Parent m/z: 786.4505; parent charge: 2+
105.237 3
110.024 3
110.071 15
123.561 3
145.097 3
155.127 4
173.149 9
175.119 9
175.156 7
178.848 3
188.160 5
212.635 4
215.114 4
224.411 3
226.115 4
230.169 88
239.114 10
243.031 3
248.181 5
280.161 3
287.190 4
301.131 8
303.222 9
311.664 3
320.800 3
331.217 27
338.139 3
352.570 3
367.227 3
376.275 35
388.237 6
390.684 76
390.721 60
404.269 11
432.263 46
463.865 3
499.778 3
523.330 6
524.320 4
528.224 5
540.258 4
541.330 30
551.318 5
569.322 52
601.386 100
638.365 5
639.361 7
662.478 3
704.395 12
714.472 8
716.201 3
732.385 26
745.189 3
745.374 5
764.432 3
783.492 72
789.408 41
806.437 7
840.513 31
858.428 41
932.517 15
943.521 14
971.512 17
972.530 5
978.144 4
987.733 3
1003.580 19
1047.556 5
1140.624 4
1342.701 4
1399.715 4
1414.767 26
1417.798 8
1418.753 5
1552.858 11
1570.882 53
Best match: [TMT6plex]-TTHYGS[Dehydrated]LPQK[TMT6plex] (90%)
Modifications: a TMT 6/10/11-plex tag on the N-terminus, dehydration on S6 and a TMT 6/10/11-plex tag on K10; Elemental formula: C66[13C]8H116N16[15N]2O19; Theoretical neutral mass: 1570.8873 Da; Precursor mass error: -0.6 ppm; Matched intensity: 62%; Backbone bonds with an ion: 8 of 9; Protein match: Myelin basic protein (Mbp, P04370); Position in protein: 196-205; Precursor neutral mass: 1570.886 Da; Residues whose order the peaks leave open: P8-Q9
What each peak is:
601.386: y(3)
230.169: whole tag
783.492: y(5)
569.322: b(3)
432.263: b(2)
789.408: b(5)
858.428: b(6)
376.275: y(1)
840.513: y(6)
541.330: a(3)
331.217: b(1)
732.385: b(4)
1003.580: y(7)
971.512: b(7)
110.071: immonium H
943.521: a(7)
704.395: a(4)
404.269: a(2)
239.114: int. TH
303.222: a(1)
301.131: int. HY
714.472: y(4)
551.318: b(3)-H2O
1140.624: y(8)

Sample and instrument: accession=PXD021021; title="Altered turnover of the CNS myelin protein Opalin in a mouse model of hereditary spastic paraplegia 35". The sample analysed here came from Mus musculus. Sample conditions: material: brain myelin; mixed conditions: wild type and FA2H knockout at 6, 13 and 17 months. Proteins were cut into peptides with trypsin. Which instrument? LTQ Orbitrap Velos. Processing: isotope clusters collapsed and converted to charge 1; other peaks left as measured.